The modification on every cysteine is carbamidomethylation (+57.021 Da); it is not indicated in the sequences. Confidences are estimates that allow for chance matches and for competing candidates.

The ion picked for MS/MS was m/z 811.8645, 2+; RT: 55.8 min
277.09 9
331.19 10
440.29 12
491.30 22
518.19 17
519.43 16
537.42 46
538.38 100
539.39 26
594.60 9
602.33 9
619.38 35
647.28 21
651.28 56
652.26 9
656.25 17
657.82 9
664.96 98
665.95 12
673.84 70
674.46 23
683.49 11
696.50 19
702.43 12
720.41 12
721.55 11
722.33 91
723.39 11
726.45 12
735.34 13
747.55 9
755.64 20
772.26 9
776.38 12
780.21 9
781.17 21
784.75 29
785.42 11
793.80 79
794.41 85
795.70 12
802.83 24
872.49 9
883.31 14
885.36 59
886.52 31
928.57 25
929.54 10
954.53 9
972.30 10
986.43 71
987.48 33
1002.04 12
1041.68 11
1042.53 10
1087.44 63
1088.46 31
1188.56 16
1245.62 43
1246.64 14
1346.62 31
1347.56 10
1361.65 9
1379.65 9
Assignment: LYTGTTTYACCSPK
How sure: 99%
Mods: only the fixed ones
Elemental formula: C69H107N17O24S2
Theoretical neutral mass: 1621.7116 Da
Bond coverage: 12 of 13
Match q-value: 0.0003
Residues whose order the peaks leave open: P13-K14
Assignments: 722.33 y6; 986.43 y8; 673.84 y12++; 1087.44 y9; 885.36 y7; 651.28 y5; 1245.62 y11; 619.38 b6-H2O; 987.48 y8 M+1; 1346.62 y12; 1088.46 y9 M+1; 886.52 y7 M+1; 802.83 prec-H2O++; 491.30 y4; 755.64 y13++; 1188.56 y10; 1246.64 y11 M+1; 720.41 b7-H2O; 723.39 y6 M+1; 331.19 y3; 1347.56 y12 M+1; 1361.65 b12-H2O; 277.09 b2; 652.26 y5 M+1; 1379.65 b12; 954.53 b9-H2O

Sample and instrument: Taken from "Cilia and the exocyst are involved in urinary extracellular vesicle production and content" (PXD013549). Sample from Canis lupus familiaris. The study asks how the exocyst subunit Exoc5, needed for ciliogenesis, affects the number and protein content of extracellular vesicles released by kidney tubule (MDCK) cells. Vesicles from control, Exoc5 knockdown and EXOC5 overexpressing MDCK cells, each in triplicate, were analysed by shotgun proteomics. EVs from conditioned medium isolated by differential ultracentrifugation (143,000 x g); reduced, alkylated, trypsin-digested with deoxycholate, Strata-X cleanup; nano-LC C18 5–50% acetonitrile gradient on Orbitrap Elite. Sample details: strain: MDCK; material: extracellular vesicles from conditioned medium; medium: MEM with 5% exosome-depleted FBS; extract: ultracentrifugation pellet, tryptic digest. Proteins were cut into peptides with trypsin. Measurements were performed with LTQ Orbitrap Elite as the instrument. Low-resolution MS/MS; allow 0.5 m/z on fragment masses.